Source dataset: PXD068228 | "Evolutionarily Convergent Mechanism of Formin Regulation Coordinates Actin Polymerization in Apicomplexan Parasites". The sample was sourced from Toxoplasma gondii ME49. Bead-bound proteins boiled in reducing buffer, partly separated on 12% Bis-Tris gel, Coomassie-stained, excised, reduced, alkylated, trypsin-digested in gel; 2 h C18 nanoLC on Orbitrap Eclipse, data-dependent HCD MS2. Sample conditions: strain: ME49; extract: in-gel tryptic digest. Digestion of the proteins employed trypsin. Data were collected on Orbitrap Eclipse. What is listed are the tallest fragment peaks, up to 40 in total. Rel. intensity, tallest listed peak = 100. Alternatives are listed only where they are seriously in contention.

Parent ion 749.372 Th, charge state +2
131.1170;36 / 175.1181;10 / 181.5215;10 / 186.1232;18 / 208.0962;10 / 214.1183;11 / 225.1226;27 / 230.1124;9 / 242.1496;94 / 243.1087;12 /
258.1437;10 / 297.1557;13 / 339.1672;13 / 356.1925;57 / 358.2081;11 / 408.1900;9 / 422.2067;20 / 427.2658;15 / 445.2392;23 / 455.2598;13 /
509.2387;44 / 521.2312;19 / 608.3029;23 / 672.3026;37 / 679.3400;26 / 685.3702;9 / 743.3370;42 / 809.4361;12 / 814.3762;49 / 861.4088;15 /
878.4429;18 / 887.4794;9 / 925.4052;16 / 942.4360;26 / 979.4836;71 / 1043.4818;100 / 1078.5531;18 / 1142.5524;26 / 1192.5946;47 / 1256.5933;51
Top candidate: LQNVTQAAYSM[Oxidation]QK
Confidence: 99%
Close rivals: -
PTMs: oxidation on M11 | Monoisotopic mass: 1496.7293 Da | Explained intensity: 84% | Bond coverage: 9 of 12 | From protein: Myosin H (TGME49_243250, A0A125YQD4) | Protein positions: 1006-1018 | Neutral mass: 1496.729 Da | Residues whose order the peaks leave open: L1-Q2, M11-K13
Peak annotations: NV-CO internal = 186.1232, NV internal = 214.1183, b2-NH3 = 225.1226, TQ internal = 230.1124, b2 = 242.1496, QN internal = 243.1087, y2-NH3 = 258.1437, b3-NH3 = 339.1672, b3 = 356.1925, y3-CH4SO = 358.2081, y3 = 422.2067, a4 = 427.2658, y4-CH4SO = 445.2392, b4 = 455.2598, y4 = 509.2387, y5-CH4SO = 608.3029, y5 = 672.3026, y6-CH4SO = 679.3400, y6 = 743.3370, y7 = 814.3762, y8-NH3 = 925.4052, y8 = 942.4360, y9-CH4SO = 979.4836, y9 = 1043.4818, y10-CH4SO = 1078.5531, y10 = 1142.5524, y11-CH4SO = 1192.5946, y11 = 1256.5933